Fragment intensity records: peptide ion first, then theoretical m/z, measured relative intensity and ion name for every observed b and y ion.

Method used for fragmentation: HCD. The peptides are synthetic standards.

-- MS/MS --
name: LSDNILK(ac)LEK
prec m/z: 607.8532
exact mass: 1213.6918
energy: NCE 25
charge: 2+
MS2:
147.113 ... 170 y1
201.123 ... 340 b2
276.155 ... 130 y2
316.150 ... 80 b3
389.239 ... 230 y3
430.193 ... 170 b4
507.795 ... 50 y8^2
543.277 ... 240 b5
551.311 ... 110 y9^2
559.345 ... 350 y4
656.361 ... 60 b6
672.429 ... 1000 y5
785.513 ... 210 y6
826.467 ... 70 b7
899.556 ... 240 y7
939.551 ... 30 b8
1014.583 ... 740 y8
1068.594 ... 70 b9
1101.615 ... 550 y9

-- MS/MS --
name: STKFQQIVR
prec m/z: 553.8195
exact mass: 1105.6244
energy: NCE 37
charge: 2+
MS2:
175.119 ... 240 y1
189.087 ... 50 b2
274.187 ... 70 y2
387.271 ... 70 y3
459.780 ... 130 y7^2
464.250 ... 60 b4
515.330 ... 160 y4
643.389 ... 430 y5
790.457 ... 1000 y6
918.552 ... 230 y7

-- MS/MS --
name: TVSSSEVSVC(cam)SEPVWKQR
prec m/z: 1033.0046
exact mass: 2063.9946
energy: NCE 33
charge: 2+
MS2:
175.119 ... 120 y1
201.123 ... 380 b2
303.178 ... 140 y2
431.272 ... 300 y3
462.219 ... 70 b5
591.262 ... 100 b6
617.352 ... 300 y4
690.330 ... 70 b7
737.877 ... 70 y12^2
813.473 ... 1000 y6
932.947 ... 260 y16^2
942.516 ... 240 y7
1029.548 ... 330 y8
1189.578 ... 990 y9
1288.647 ... 400 y10
1375.679 ... 860 y11
1474.747 ... 120 y12

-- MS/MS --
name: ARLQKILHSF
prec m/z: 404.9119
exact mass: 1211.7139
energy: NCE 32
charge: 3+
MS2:
166.086 ... 1000 y1
228.146 ... 350 b2
253.118 ... 330 y2
341.230 ... 290 b3
355.737 ... 120 b6^2
390.177 ... 360 y3
412.279 ... 30 b7^2
469.288 ... 510 b4
480.809 ... 460 b8^2
503.261 ... 220 y4
524.325 ... 80 b9^2
597.383 ... 510 b5
616.345 ... 200 y5
710.467 ... 80 b6
823.551 ... 80 b7

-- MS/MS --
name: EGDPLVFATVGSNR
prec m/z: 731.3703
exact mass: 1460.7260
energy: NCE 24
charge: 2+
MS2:
175.119 ... 10 y1
289.162 ... 20 y2
302.098 ... 50 b3
376.194 ... 50 y3
399.151 ... 20 b4
433.215 ... 210 y4
512.235 ... 150 b5
532.284 ... 90 y5
580.825 ... 480 y11^2
611.304 ... 500 b6
633.331 ... 210 y6
638.338 ... 20 y12^2
704.369 ... 340 y7
758.372 ... 130 b7
829.409 ... 60 b8
851.437 ... 1000 y8
930.457 ... 20 b9
950.505 ... 270 y9
1029.525 ... 10 b10
1063.589 ... 40 y10
1160.642 ... 90 y11

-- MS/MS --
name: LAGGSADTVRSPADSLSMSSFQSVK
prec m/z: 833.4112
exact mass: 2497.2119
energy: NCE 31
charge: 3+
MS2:
147.113 ... 250 y1
185.128 ... 583 b2
242.150 ... 208 b3
246.181 ... 125 y2
333.213 ... 208 y3
386.203 ... 42 b5
461.272 ... 167 y4
572.267 ... 83 b7
608.340 ... 125 y5
658.314 ... 42 y12^2
693.336 ... 42 b15^2
693.832 ... 83 y13^2
695.372 ... 292 y6
782.404 ... 500 y7
902.431 ... 42 b19^2
913.445 ... 417 y8
928.485 ... 125 b10
963.983 ... 208 y18^2
1000.477 ... 750 y9
1015.517 ... 83 b11
1021.497 ... 333 y19^2
1057.015 ... 167 y20^2
1100.531 ... 125 y21^2
1113.561 ... 125 y10
1129.042 ... 125 y22^2
1157.553 ... 1000 y23^2
1193.071 ... 417 y24^2
1200.593 ... 250 y11
1298.634 ... 83 b14
1315.620 ... 83 y12
1385.666 ... 42 b15

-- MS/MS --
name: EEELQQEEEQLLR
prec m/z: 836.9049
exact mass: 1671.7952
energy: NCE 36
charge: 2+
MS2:
175.119 ... 748 y1
259.092 ... 495 b2
388.135 ... 535 b3
401.287 ... 172 y3
529.346 ... 323 y4
658.388 ... 354 y5
787.431 ... 606 y6
916.473 ... 556 y7
1044.532 ... 1000 y8
1172.591 ... 515 y9
1285.675 ... 252 y10

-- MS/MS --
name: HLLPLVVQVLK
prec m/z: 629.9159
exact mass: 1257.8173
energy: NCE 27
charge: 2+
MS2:
147.113 ... 40 y1
251.150 ... 890 b2
260.197 ... 50 y2
359.265 ... 30 y3
364.234 ... 460 b3
386.758 ... 70 b7^2
448.302 ... 50 y8^2
450.787 ... 40 b8^2
487.324 ... 40 y4
500.321 ... 70 b9^2
574.371 ... 20 b5
586.392 ... 40 y5
673.440 ... 80 b6
685.461 ... 20 y6
772.508 ... 40 b7
798.545 ... 10 y7
895.598 ... 1000 y8
900.567 ... 80 b8
999.635 ... 80 b9
1008.682 ... 820 y9
1112.719 ... 40 b10
1121.766 ... 160 y10

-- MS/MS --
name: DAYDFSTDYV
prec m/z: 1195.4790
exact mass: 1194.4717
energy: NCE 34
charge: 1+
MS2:
187.071 ... 430 b2
281.150 ... 210 y2
350.135 ... 830 b3
465.162 ... 1000 b4
612.230 ... 180 b5
699.262 ... 90 b6
915.337 ... 20 b8

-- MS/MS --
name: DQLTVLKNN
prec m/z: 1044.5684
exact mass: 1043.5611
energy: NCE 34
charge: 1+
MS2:
133.061 ... 90 y1
244.093 ... 1000 b2
247.104 ... 194 y2
357.177 ... 492 b3
375.199 ... 567 y3
458.225 ... 582 b4
488.283 ... 418 y4
557.293 ... 164 b5
587.351 ... 75 y5
670.377 ... 119 b6
688.399 ... 75 y6
801.483 ... 15 y7
912.515 ... 134 b8

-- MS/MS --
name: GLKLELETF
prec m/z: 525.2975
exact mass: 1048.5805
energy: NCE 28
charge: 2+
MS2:
166.086 ... 1000 y1
267.134 ... 840 y2
412.292 ... 170 b4
442.758 ... 90 b8^2
541.334 ... 290 b5
654.419 ... 330 b6
783.461 ... 500 b7
879.482 ... 110 y7
884.509 ... 300 b8

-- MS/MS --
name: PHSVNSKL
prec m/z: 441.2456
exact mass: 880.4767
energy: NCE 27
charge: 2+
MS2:
132.102 ... 160 y1
235.119 ... 1000 b2
260.197 ... 120 y2
322.151 ... 90 b3
347.229 ... 50 y3
375.698 ... 230 b7^2
392.719 ... 730 y7^2
421.219 ... 80 b4
461.272 ... 80 y4
535.262 ... 100 b5
622.294 ... 280 b6
647.372 ... 650 y6
750.389 ... 90 b7
784.431 ... 280 y7

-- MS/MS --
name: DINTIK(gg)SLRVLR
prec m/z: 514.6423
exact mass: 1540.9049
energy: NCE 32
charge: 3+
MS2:
175.119 ... 30 y1
229.118 ... 60 b2
343.161 ... 10 b3
372.248 ... 30 y6^2
444.209 ... 10 b4
493.317 ... 110 y7^2
549.859 ... 130 y8^2
600.383 ... 270 y9^2
657.404 ... 1000 y10^2